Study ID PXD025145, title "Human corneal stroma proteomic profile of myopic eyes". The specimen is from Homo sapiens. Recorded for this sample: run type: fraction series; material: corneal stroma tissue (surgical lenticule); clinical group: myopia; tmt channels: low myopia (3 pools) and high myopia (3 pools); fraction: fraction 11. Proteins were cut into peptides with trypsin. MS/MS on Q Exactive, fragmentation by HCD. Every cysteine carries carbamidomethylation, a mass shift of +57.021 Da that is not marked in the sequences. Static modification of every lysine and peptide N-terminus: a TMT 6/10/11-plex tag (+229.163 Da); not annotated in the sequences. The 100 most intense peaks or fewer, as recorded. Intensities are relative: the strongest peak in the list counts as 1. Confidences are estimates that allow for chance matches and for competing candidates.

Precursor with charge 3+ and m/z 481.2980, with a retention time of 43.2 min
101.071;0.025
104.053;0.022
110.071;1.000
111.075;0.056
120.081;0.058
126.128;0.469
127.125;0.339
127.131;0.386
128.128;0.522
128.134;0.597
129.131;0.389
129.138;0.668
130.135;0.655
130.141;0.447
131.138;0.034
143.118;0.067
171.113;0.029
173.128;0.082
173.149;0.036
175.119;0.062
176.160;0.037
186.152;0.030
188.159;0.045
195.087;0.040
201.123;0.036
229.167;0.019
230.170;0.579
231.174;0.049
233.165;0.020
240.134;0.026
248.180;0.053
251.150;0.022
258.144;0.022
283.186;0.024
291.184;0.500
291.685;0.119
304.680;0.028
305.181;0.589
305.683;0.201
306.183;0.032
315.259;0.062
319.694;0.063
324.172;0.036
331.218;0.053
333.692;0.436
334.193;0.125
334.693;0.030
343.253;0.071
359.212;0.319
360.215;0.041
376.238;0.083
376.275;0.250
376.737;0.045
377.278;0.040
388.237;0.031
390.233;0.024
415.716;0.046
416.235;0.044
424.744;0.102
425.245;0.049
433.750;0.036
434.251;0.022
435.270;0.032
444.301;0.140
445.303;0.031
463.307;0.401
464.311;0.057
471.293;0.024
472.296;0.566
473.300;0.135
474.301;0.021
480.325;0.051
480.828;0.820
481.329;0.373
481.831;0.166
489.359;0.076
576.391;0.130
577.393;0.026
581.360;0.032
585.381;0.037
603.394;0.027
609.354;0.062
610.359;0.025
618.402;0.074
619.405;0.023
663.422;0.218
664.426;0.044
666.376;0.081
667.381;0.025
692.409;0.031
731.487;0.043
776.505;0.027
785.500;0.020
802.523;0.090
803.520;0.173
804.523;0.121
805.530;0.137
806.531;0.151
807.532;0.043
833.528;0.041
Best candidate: EIHGLSLSK
How sure: 99%
Lower-ranked matches: n/a
Modifications: only the fixed ones | Theoretical neutral mass: 1440.8706 Da | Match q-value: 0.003 | Observed mass: 1440.872 Da | Specificity: one end was not made by the enzyme | Residues whose order the peaks leave open: none
Interpreted peaks:
110.071,immonium H
111.075,immonium H M+1
126.128,reporter
127.125,reporter
127.131,reporter
128.128,reporter
128.134,reporter
129.131,reporter
129.138,reporter
130.135,reporter
130.141,reporter
131.138,reporter
143.118,internal GL-28
171.113,internal GL
173.128,internal LS-28
195.087,internal HG
201.123,internal LS
230.170,cleaved tag
231.174,cleaved tag M+1
240.134,internal GLS-18
251.150,internal IH
258.144,internal GLS
305.181,b3^2
305.683,b3^2 M+1
306.183,b3^2 M+2
331.218,a1
333.692,b4^2
334.193,b4^2 M+1
334.693,b4^2 M+2
359.212,b1
360.215,b1 M+1
376.275,y1
377.278,y1 M+1
390.233,b5^2
424.744,b6-18^2
425.245,b6-18^2 M+1
433.750,b6^2
434.251,b6^2 M+1
444.301,a2
445.303,a2 M+1
463.307,y2
464.311,y2 M+1
472.296,b2
473.300,b2 M+1
474.301,b2 M+2
576.391,y3
577.393,y3 M+1
581.360,a3
609.354,b3
610.359,b3 M+1
663.422,y4
664.426,y4 M+1
666.376,b4
667.381,b4 M+1
776.505,y5
833.528,y6